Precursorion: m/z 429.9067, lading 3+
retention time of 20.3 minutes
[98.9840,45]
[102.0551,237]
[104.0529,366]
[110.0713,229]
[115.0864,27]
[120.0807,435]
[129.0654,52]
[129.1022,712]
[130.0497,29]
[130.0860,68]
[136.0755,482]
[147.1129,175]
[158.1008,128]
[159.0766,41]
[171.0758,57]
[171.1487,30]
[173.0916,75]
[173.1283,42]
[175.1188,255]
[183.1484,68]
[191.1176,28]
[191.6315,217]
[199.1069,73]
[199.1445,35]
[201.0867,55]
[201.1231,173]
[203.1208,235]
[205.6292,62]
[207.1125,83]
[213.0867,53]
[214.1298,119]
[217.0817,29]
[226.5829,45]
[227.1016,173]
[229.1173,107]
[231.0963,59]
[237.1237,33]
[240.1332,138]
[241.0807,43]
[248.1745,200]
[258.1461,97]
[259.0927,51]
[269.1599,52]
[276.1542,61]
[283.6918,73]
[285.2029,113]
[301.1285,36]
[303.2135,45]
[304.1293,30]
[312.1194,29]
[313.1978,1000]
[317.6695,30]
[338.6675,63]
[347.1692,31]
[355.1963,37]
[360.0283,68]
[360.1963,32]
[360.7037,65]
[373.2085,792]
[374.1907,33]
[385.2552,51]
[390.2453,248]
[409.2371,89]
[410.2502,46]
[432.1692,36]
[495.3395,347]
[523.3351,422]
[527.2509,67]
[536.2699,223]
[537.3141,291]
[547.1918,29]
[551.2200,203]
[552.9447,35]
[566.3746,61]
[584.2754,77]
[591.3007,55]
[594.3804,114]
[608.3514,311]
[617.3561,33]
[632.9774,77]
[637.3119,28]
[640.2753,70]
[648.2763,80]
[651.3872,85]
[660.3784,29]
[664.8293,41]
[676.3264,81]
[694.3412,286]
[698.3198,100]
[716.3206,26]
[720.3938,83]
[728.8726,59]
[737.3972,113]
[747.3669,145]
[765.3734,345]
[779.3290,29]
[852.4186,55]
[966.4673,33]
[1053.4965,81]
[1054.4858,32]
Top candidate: GRVPIAGTYPEK (almost certain)
Elemental formula: C58H94N16O17
Precursor error: -0.0 ppm
Explained intensity: 47%
From protein: Uncharacterized protein (SMACR_02424, A0A8S8ZNQ4)
Taxon: Sordaria macrospora
Precursor neutral mass: 1286.698 Da
Cleavage: one end was not made by the enzyme
Residues whose order the peaks leave open: G1-R2
Annotation: 102.06 = imm E; 129.10 = y1-H2O; 130.09 = y1-NH3; 136.08 = imm Y; 147.11 = y1; 205.63 = b4++; 214.13 = b2; 258.15 = y2-H2O; 276.15 = y2; 285.20 = a3; 313.20 = b3; 338.67 = y6-H2O++; 355.20 = y3-H2O; 373.21 = y3; 374.19 = y7-H2O++; 410.25 = b4; 495.34 = a5; 523.34 = b5; 536.27 = y4; 637.31 = y5; 651.39 = b7; 676.33 = y6-H2O; 694.34 = y6; 747.37 = y7-H2O; 765.37 = y7

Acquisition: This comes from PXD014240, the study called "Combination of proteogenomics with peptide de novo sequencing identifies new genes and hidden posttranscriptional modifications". The sample was sourced from Sordaria macrospora. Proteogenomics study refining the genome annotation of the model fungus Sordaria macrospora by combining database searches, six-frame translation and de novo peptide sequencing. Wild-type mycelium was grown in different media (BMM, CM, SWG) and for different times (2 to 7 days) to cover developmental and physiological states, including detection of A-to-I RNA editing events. Experimental condition: strain: R19027 (wild type); genotype: wild type; genome: PRJNA391581; material: mycelium; time: 7 days; medium: BMM liquid medium; method: trypsin digestion, pH 8. Enzyme used for proteolysis: trypsin.